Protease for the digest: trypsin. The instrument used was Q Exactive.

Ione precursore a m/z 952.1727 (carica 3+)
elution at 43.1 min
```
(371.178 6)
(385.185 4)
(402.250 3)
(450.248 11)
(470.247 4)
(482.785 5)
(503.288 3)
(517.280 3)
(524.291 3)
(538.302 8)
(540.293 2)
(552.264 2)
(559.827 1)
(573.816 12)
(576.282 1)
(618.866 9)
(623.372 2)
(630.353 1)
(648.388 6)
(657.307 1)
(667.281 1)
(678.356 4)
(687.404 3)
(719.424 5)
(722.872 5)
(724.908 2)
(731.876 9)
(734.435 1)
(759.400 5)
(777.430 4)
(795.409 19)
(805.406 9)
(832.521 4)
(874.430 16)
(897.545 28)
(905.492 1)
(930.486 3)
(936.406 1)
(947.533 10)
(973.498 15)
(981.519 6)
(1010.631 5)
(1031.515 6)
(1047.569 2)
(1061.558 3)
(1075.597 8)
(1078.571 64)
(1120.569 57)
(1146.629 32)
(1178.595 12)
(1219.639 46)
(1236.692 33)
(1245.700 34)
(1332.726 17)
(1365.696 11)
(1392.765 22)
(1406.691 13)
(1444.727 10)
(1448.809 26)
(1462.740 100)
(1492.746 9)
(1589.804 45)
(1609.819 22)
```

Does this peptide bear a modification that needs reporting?
No modifications to list.

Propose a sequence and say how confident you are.
VLQGHIALDQAVFPEGTPGFVLDGFAR
Conf.: 99%
Close rivals: nothing close

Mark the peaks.
450.248 -> y4 | 538.302 -> b10++ | 573.816 -> b11++ | 648.388 -> b6 | 678.356 -> y6 | 719.424 -> b7 | 722.872 -> y14-H2O++ | 731.876 -> y14++ | 777.430 -> y7 | 805.406 -> y15++ | 947.533 -> b9 | 981.519 -> y9 | 1061.558 -> y10-NH3 | 1075.597 -> b10 | 1078.571 -> y10 | 1146.629 -> b11 | 1245.700 -> b12 | 1365.696 -> y13 | 1392.765 -> b13 | 1444.727 -> y14-H2O | 1462.740 -> y14 | 1609.819 -> y15
Likely co-fragmented peptide: ENAPC(cam)IVFVDEIDAVGR [z=2] - 402.250 -> y4 | 759.400 -> y7 | 874.430 -> y8 | 973.498 -> y9 | 1120.569 -> y10 | 1219.639 -> y11 | 1332.726 -> y12 | 1492.746 -> y13 | 1589.804 -> y14